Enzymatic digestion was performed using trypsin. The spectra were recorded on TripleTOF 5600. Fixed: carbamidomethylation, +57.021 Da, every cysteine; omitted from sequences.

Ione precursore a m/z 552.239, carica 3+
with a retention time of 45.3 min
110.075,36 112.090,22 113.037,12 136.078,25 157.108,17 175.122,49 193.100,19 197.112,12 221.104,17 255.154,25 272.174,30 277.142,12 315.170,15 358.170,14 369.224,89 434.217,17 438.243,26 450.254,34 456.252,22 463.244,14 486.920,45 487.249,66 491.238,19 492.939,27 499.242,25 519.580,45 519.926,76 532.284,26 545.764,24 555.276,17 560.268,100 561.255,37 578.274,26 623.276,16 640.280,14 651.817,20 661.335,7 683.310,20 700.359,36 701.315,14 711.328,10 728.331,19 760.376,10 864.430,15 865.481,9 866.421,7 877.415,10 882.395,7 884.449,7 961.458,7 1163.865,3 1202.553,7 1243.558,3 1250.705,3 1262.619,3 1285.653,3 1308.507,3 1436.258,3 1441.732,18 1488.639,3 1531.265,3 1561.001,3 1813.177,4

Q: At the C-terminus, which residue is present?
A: Arginine, symbol R.

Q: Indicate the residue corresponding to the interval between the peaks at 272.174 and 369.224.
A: The separation is 97.050, consistent with proline (P) at residue mass 97.053.

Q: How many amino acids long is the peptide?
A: It has 14 residues.

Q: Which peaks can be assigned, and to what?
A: 175.122 = y1; 272.174 = y2; 369.224 = y3; 499.242 = y8(2+); 434.217 = b4; 491.238 = b5; 157.108 = y1-18; 438.243 = y4-98; 450.254 = y8-98(2+); 560.268 = b6-98; 463.244 = a5; 519.580 = p-98(3+); 136.078 = Y immonium

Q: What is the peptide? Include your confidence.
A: RGYGGS[+79.9663]PAHRS[+79.9663]PPR
Probability: 99%
Competing matches: none

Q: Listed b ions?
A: b4 and b5.

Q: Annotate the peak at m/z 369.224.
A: The signal at m/z 369.224 corresponds to y3, namely the last 3 residues (PPR), charge 1+.